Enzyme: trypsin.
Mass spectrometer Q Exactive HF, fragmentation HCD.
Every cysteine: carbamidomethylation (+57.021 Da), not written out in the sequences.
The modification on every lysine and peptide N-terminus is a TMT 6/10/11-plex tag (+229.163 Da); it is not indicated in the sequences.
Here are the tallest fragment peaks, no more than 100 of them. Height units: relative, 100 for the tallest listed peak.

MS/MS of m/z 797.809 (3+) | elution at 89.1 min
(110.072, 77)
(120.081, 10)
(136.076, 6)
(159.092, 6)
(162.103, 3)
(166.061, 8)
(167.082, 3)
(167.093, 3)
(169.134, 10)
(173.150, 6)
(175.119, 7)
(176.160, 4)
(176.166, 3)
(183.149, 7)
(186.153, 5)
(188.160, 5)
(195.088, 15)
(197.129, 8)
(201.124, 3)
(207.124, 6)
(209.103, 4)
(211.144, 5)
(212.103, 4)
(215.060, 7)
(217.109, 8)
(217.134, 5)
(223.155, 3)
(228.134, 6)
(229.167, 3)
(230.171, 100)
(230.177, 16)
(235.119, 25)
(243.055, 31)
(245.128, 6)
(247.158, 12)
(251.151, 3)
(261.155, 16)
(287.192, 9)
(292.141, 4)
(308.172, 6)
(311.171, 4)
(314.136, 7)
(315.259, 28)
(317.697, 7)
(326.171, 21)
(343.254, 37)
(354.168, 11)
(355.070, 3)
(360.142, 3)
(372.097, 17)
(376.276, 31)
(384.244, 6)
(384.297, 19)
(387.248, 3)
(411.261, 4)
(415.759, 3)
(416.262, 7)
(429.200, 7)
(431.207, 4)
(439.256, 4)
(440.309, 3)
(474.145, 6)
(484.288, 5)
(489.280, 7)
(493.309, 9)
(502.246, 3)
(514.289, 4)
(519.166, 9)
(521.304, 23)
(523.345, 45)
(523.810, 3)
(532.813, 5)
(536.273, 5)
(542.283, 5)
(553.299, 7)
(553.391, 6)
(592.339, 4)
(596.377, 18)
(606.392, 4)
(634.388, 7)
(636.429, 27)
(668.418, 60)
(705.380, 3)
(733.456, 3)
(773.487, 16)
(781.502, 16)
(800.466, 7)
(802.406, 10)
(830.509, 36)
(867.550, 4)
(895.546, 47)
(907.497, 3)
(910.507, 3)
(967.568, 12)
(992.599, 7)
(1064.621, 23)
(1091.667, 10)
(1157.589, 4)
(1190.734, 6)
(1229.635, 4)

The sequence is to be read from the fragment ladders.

Precursor neutral mass is 2390.405 Da (m/z 797.809, charge state 3+).

y ladder (C-terminus first), start = water + proton (19.018):
y1 376.276: +357.258 = K(+229.16)
y2 523.345: +147.069 = F
y3 636.429: +113.084 = L/I
y4 773.487: +137.058 = H
y5 830.509: +57.022 = G
y6 967.568: +137.059 = H
y7 1064.621: +97.053 = P
What remains between the final y ion and the whole peptide (MH+)? 1326.79 = a stretch of undetermined residues

b series | from N-terminus | start H+ (1.007):
b1 343.254: +342.247 = L/I with the terminal +229.16
b2 440.309: +97.055 = P
b3 553.391: +113.082 = L/I
b4 668.418: +115.027 = D
b5 781.502: +113.084 = L/I
b6 895.546: +114.044 = N
b7 992.599: +97.053 = P
b8 1091.667: +99.068 = V
b9 1190.734: +99.067 = V

Across the two ladders, b 1190.734 to the complement of y 1064.621: 137.06 = H

For the matched peptide, LPLDINPVVHPHGHIFK, the calculated mass is 2390.399 Da. Caveat: nothing in these steps tells L from I.

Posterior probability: 0.99
Peak identities:
376.276  y1+
523.345  y2+
636.429  y3+
773.487  y4+
387.248  y4++
830.509  y5+
415.759  y5++
967.568  y6+
484.288  y6++
1064.621  y7+
532.813  y7++
343.254  b1+
440.309  b2+
553.391  b3+
668.418  b4+
781.502  b5+
895.546  b6+
992.599  b7+
1091.667  b8+
1190.734  b9+
315.259  a1+
867.550  a6+
167.093  internal HG-CO
169.134  internal PV-CO
183.149  internal PL-CO
195.088  internal HG
197.129  internal PV
207.124  internal HP-CO
211.144  internal PL
212.103  internal NP
223.155  internal HI-CO
228.134  internal IN
235.119  internal HP
251.151  internal HI
292.141  internal PHG
308.172  internal GHI
311.171  internal NPV
326.171  internal PLD
429.200  internal HPHG
439.256  internal PLDI
542.283  internal PHGHI
553.299  internal PLDIN
110.072  immonium H
120.081  immonium F
230.171  cleaved tag
Apparently also in the isolation window: GPHLVQSDGTVPFWAHAGNAIPSSDQIR [z=4] - y1+ 175.119, b2+ 384.244, y3+ 416.262, b3+ 521.304, b4+ 634.388, b5+ 733.456, y7+ 802.406, y11+ 1157.589